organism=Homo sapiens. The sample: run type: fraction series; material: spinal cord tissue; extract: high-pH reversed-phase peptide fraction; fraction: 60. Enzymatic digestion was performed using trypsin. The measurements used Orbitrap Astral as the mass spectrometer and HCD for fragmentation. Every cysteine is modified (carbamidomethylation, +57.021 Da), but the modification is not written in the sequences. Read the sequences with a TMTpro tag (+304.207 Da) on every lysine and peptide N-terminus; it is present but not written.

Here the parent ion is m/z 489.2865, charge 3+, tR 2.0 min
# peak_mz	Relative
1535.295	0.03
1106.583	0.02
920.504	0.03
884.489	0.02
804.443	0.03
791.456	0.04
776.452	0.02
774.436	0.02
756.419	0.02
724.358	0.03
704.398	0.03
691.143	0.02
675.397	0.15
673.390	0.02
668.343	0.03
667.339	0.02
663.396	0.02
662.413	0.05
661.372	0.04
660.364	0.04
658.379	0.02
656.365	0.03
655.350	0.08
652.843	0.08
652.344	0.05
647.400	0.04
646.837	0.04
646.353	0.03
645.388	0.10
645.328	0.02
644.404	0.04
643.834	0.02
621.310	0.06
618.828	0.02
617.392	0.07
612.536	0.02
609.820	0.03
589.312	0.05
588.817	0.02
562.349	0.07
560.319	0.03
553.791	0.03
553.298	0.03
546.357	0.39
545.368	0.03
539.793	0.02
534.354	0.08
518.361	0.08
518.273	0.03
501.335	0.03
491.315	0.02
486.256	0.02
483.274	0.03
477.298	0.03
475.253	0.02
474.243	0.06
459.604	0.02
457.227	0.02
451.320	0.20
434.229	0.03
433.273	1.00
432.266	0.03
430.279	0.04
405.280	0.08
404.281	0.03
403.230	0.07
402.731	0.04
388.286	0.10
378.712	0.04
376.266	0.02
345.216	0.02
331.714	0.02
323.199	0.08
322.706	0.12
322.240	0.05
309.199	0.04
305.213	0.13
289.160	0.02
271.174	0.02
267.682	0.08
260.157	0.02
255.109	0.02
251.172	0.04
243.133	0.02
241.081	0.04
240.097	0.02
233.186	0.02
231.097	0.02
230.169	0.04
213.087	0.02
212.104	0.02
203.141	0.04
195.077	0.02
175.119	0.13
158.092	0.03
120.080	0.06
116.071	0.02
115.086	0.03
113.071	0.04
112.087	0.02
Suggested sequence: QIEEQT[Dehydrated]K - good
PTMs: dehydration on T6
Elemental formula: C52[13C]14H110N12[15N]4O20
Monoisotopic mass: 1464.8433 Da
Cleavages seen: 6 of 6
From protein: Moesin (MSN, P26038)
Location: 353-359
Protein's organism: Homo sapiens
Observed mass: 1464.838 Da
Residues whose order the peaks leave open: none
Interpreted peaks: b1 (433.273), b2 (546.357), y1 (451.320), b3 (675.397), cleaved tag (305.213), y3-18^2+ (322.706), y3-17 (645.388), y3-17^2+ (323.199), y2^2+ (267.682), y2 (534.354), a1 (405.280), a2 (518.361), y3 (662.413), y4 (791.456), y3-18 (644.404), a3 (647.400), b4 (804.443), y5 (920.504), a4 (776.452), internal IE (243.133), internal QT[Dehydrated] (212.104), y4-17 (774.436), y3^2+ (331.714), b3-17 (658.379)